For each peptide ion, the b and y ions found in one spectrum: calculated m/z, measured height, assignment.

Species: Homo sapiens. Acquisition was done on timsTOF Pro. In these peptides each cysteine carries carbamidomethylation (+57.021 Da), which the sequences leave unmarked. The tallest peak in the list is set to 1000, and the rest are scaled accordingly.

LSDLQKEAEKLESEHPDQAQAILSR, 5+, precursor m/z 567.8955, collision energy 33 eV
375.235|1000 "y3",488.319|268 "y4",559.356|726 "y5",687.415|408 "y6",692.870|464 "b12^2+",758.452|229 "y7"
814.430|458 "b7",885.468|391 "b8",975.476|458 "b17^2+",1014.510|207 "b9",1039.505|257 "b18^2+",1075.024|441 "b19^2+"
1076.037|196 "y19^2+",1174.572|503 "b21^2+"

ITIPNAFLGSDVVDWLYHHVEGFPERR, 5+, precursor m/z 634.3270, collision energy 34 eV
381.206|842 "y6^2+",539.319|466 "b5",563.791|887 "y9^2+",610.356|158 "b6",713.852|1000 "y11^2+",761.405|602 "y6"
770.394|542 "y12^2+",863.434|609 "y13^2+",920.948|872 "y14^2+",970.482|752 "y15^2+",1020.016|594 "y16^2+",1149.556|68 "y19^2+"

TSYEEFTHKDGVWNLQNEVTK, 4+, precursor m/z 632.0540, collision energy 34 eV
347.229|638 "y3",481.193|619 "b4",566.293|495 "y9^2+",590.314|886 "y5",610.235|524 "b5",701.852|1000 "y12^2+"
718.373|600 "y6",757.304|276 "b6",831.457|857 "y7",945.500|400 "y8"

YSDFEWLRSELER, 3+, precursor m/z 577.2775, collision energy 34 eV
417.246|283 "y3",451.756|461 "y7^2+",544.796|936 "y8^2+",609.317|356 "y9^2+",633.320|616 "y5",682.852|730 "y10^2+"
740.365|1000 "y11^2+",783.881|676 "y12^2+",1088.585|114 "y8"

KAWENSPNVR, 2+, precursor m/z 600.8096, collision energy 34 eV
386.219|655 "b3",388.230|385 "y3",485.283|1000 "y4",572.315|667 "y5",686.358|983 "y6",716.336|563 "b6"
815.401|563 "y7",927.432|356 "b8",1001.480|374 "y8",1026.500|609 "b9",1072.517|638 "y9"